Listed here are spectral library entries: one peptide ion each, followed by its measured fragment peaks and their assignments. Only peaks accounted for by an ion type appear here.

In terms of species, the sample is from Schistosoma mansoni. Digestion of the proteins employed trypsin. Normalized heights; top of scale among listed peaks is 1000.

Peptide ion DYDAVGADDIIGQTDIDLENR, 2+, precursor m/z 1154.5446
175.1196(41) (y_1),
251.1034(125) (a_2),
279.0983(117) (b_2),
289.1626(91) (y_2),
343.1614(695) (internal DAVG),
350.1359(54) (internal YDA),
359.1195(48) (internal GADD),
394.1245(386) (b_3),
418.2055(40) (y_3),
465.1624(306) (b_4),
531.2887(306) (y_4),
564.2340(40) (b_5),
646.3162(141) (y_5),
759.3976(178) (y_6),
874.4331(35) (y_7),
975.4778(133) (y_8),
1103.5300(44) (y_9),
1160.5546(832) (y_10),
1273.6338(479) (y_11),
1386.7223(106) (y_12),
1501.7526(45) (y_13),
1502.7661(63) (y_13 iso1),
1616.7667(115) (y_14),
1744.8445(1000) (y_16)
Posterior probability: 90%

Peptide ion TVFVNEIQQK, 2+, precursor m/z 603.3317
84.0810(292) (K-NH3 immonium),
86.0967(1000) (L/I immonium),
87.0554(72) (N immonium),
101.0711(155) (Q immonium),
102.0551(124) (E immonium),
120.0809(567) (F immonium),
129.1024(354) (y_1-H2O),
130.0861(140) (y_1-NH3),
147.1125(219) (y_1),
173.1281(705) (a_2),
183.1127(109) (b_2-H2O),
201.1231(369) (b_2),
257.1602(35) (y_2-H2O),
258.1434(73) (y_2-NH3),
275.1711(49) (y_2),
343.1609(46) (internal VNE),
348.1927(45) (b_3),
357.1763(69) (internal NEI),
361.1865(39) (internal FVN),
385.2181(77) (y_3-H2O),
386.2021(119) (y_3-NH3),
403.2297(49) (y_3),
490.2269(57) (internal FVNE),
516.3146(45) (y_4),
645.3567(24) (y_5),
742.3750(23) (y_6-NH3),
759.3987(123) (y_6),
858.4671(44) (y_7),
1005.5356(64) (y_8)
Posterior probability: 99%